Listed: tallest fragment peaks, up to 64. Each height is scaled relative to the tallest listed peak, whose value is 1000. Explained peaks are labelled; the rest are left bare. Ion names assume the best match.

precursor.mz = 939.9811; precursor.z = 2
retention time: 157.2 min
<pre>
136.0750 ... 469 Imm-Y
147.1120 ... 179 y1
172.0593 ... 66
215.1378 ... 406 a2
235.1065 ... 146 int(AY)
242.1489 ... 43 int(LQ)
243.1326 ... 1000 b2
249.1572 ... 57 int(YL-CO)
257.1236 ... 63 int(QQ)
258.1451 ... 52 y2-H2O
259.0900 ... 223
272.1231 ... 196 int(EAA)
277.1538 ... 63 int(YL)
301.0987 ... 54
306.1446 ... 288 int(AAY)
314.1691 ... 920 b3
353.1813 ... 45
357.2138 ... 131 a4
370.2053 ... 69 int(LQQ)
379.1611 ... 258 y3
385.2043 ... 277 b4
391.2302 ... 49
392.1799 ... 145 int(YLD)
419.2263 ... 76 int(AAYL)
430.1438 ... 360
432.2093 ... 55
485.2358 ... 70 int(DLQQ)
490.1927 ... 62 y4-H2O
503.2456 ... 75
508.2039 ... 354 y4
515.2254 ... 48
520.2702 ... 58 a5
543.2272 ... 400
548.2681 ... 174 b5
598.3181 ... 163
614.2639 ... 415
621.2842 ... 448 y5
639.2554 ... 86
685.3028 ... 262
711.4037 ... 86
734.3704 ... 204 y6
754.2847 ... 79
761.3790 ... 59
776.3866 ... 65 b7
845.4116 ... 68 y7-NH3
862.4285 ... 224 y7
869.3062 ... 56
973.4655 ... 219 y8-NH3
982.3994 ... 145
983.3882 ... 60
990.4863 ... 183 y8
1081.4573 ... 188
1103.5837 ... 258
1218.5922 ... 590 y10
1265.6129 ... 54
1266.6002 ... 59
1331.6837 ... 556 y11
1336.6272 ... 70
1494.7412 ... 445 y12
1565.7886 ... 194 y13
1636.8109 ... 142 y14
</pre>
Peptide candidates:
* LEAAYLDLQQILECEK, probability 99%
PTMs: none
Monoisotopic mass: 1877.9445 Da
Mass error: +1.7 ppm
Share of listed intensity explained: 72%
Bonds covered: 13 of 15
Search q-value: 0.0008
Precursor neutral mass: 1877.948 Da
Residues the ladder does not order: L1-E2, C14-E15

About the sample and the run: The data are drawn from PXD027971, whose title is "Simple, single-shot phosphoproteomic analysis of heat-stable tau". Species in the dataset: Macaca mulatta and Rattus norvegicus. Conditions of this sample: material: dorsolateral prefrontal cortex; time: 7 years of age; age group: young; extract: heat-stable fraction, total lysate (unenriched). The proteins were cleaved with trypsin. The mass spectrometer used for acquisition was Q Exactive.